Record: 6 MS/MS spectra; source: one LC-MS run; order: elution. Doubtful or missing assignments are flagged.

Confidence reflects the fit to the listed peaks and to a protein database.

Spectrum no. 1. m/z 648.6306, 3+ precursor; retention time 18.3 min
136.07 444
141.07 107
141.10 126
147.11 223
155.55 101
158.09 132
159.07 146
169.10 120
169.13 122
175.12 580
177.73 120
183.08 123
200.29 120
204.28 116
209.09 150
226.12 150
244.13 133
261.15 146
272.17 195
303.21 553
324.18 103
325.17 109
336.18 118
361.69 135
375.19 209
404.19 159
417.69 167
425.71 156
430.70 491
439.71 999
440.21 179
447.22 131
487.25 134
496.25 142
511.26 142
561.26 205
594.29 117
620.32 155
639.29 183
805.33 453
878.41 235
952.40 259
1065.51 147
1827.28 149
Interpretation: APARDHTEIFDENGENK selected as M+1
Posterior probability: 85%
Matched intensity: 47%
Marked peaks: 141.10 a2; 147.11 y1; 169.10 b2; 244.13 y2-NH3; 261.15 y2; 375.19 b7^2; 430.70 b8-H2O^2; 439.71 b8^2; 447.22 y4; 487.25 b9-H2O^2; 496.25 b9^2; 511.26 b5; 561.26 y5; 639.29 y11-H2O^2; 805.33 y7; 878.41 b8; 952.40 y8

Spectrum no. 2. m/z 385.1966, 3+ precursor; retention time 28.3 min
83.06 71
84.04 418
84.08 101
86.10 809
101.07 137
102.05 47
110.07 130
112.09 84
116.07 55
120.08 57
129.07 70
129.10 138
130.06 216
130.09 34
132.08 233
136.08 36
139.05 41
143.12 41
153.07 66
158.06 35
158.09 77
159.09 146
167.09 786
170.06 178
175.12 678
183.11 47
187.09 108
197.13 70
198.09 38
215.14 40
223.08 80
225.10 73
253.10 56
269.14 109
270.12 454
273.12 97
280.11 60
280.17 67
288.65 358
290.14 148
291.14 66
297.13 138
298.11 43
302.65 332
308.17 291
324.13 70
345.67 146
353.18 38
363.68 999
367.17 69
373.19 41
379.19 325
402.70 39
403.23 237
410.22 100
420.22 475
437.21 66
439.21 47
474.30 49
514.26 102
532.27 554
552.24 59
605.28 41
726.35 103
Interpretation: QWLH[+57.0215]EIDR
Posterior probability: 75%
Marked peaks: 84.04 imm(E-H2O); 86.10 imm(L/I); 101.07 a1; 102.05 imm(E); 110.07 imm(H); 112.09 imm(R-NH3); 158.09 y1-NH3; 159.09 imm(W); 175.12 y1; 273.12 y2-NH3; 280.17 LH[+57.0215]-CO internal; 290.14 y2; 297.13 b2-H2O; 302.65 b4-H2O^2; 308.17 LH[+57.0215] internal; 324.13 H[+57.0215]E internal; 363.68 y5^2; 367.17 b5-H2O^2; 379.19 precursor-H2O^3; 403.23 y3; 410.22 b3-H2O; 420.22 y6^2; 437.21 LH[+57.0215]E internal; 514.26 y4-H2O; 532.27 y4; 552.24 H[+57.0215]EID internal; 605.28 b4-NH3; 726.35 y5

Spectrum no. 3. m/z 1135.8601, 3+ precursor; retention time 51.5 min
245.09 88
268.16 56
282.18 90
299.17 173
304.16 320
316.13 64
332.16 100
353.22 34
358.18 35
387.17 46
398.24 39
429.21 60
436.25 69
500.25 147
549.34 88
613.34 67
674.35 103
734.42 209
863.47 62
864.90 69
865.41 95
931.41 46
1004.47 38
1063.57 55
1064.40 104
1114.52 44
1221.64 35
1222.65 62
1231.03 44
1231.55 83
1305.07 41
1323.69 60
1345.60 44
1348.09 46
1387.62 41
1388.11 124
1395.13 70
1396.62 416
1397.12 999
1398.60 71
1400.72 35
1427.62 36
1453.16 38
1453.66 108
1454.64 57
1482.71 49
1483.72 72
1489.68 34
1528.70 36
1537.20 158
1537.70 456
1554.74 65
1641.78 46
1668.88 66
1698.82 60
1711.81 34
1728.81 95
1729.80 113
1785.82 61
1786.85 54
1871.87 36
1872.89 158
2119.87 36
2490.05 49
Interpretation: IAM[+15.9949]PALPSFGGGGGASSSDNPSSPLESQDVRDER selected as M+1
Posterior probability: 90%
Matched intensity: 62%
Marked peaks: 268.16 b3-CH4SO; 282.18 PAL internal; 304.16 y2; 316.13 AM[+15.9949]P internal; 332.16 b3; 387.17 AM[+15.9949]PA internal; 429.21 b4; 436.25 b5-CH4SO; 500.25 b5; 549.34 b6-CH4SO; 613.34 b6; 674.35 y5; 864.90 y15^2; 865.41 y15^2 iso1; 1004.47 y8; 1231.03 y25^2; 1348.09 y27^2; 1387.62 y28-H2O^2; 1388.11 y28-NH3^2; 1396.62 y28^2; 1397.12 y28^2 iso1; 1453.16 y29^2; 1453.66 y29^2 iso1; 1528.70 y31-NH3^2; 1537.20 y31^2; 1537.70 y31^2 iso1; 1728.81 y15

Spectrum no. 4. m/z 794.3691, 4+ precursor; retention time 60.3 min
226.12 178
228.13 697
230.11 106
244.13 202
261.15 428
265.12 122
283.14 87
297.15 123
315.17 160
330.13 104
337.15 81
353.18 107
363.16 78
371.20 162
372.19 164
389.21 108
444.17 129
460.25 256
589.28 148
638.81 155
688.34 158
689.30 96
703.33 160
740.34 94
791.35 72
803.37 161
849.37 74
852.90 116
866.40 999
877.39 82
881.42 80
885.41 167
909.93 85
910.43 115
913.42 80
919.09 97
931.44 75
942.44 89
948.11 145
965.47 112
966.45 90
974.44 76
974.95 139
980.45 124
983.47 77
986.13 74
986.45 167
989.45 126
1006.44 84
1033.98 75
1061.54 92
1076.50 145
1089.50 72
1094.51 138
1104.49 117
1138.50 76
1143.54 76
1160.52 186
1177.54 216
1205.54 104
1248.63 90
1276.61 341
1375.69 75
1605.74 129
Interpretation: INSTGTD[+57.0215]GKETFNVDDVVMEVYNEAQNK
Posterior probability: 10%
Other contenders: INSTGTDGK[+57.0215]ETFNVDDVVMEVYNEAQNK - 10%; INSTGTDGKE[+57.0215]TFNVDDVVMEVYNEAQNK - 10%
Marked peaks, assuming the first: 228.13 b2; 244.13 y2-NH3; 261.15 y2; 297.15 b3-H2O; 315.17 b3; 330.13 VDD internal; 363.16 TFN internal; 372.19 y3-NH3; 389.21 y3; 444.17 NVDD internal; 460.25 y4; 703.33 y6; 849.37 y7-NH3; 866.40 y7; 931.44 b9; 965.47 y8; 966.45 b18-H2O^2; 1076.50 y9-H2O; 1094.51 y9; 1177.54 y20-H2O^2

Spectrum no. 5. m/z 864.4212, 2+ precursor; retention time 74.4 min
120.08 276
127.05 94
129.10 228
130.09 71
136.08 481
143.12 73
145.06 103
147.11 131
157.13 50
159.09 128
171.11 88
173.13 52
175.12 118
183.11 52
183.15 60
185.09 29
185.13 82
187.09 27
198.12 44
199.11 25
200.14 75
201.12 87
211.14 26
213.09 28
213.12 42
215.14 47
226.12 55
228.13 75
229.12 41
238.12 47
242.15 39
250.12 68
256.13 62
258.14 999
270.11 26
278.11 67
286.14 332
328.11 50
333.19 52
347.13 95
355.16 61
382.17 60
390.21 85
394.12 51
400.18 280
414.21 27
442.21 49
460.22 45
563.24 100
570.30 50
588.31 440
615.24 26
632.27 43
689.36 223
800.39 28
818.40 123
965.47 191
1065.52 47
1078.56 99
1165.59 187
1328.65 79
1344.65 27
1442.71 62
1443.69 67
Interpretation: D[+57.0215]LNYSLFETPTGWK
Posterior probability: 45%
Other contenders: [+57.0215]-DLNYSLFETPTGWK - 25%
Marked peaks, assuming the first: 120.08 imm(F); 129.10 y1-H2O; 130.09 y1-NH3; 136.08 imm(Y); 145.06 a1; 147.11 y1; 159.09 imm(W); 171.11 TP-CO internal; 173.13 SL-CO internal; 183.11 SL-H2O internal; 199.11 TP internal; 200.14 LN-CO internal; 201.12 SL internal; 228.13 LN internal; 238.12 PTG-H2O internal; 250.12 NY-CO internal; 256.13 PTG internal; 258.14 a2; 278.11 NY internal; 286.14 b2; 333.19 y2; 382.17 b3-H2O; 390.21 y3; 400.18 b3; 442.21 PTGW internal; 563.24 b4; 570.30 y5-H2O; 588.31 y5; 632.27 b5-H2O; 689.36 y6; 800.39 y7-H2O; 818.40 y7; 965.47 y8; 1078.56 y9; 1165.59 y10; 1328.65 y11

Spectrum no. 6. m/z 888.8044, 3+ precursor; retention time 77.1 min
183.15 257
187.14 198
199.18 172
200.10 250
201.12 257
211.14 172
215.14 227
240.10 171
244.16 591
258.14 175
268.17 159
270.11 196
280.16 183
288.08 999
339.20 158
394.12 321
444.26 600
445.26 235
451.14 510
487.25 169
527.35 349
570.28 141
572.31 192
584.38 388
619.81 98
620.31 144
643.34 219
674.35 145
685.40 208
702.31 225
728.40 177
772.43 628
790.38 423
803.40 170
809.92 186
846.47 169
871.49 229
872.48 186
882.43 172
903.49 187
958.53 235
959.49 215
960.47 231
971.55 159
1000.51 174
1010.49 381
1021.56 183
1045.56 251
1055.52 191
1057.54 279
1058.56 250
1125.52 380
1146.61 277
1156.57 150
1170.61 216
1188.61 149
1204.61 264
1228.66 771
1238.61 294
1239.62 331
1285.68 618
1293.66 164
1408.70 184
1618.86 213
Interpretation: VFGQLEGGGNPVTIFTSSVSLQPATR selected as M+2
Posterior probability: 90%
Matched intensity: 22%
Marked peaks: 339.20 LQP internal; 444.26 y4; 572.31 y5; 674.35 b6; 685.40 y6; 772.43 y7; 871.49 y8; 958.53 y9; 1045.56 y10; 1146.61 y11; 1238.61 b13-H2O; 1239.62 b13-H2O iso1; 1293.66 y12

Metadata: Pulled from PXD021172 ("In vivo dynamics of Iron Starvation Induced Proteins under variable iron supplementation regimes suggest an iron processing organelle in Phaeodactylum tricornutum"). The sample comes from Phaeodactylum tricornutum. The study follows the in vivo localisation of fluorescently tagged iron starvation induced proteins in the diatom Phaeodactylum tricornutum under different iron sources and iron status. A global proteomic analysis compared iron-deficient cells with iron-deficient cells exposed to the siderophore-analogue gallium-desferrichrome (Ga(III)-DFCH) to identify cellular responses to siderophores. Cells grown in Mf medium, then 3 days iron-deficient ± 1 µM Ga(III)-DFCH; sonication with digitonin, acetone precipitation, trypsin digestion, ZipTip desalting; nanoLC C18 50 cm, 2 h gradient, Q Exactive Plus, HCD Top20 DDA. Recorded for this sample: material: cells. Peptides were generated by digestion with trypsin. Tandem mass spectra were obtained on Q Exactive Plus.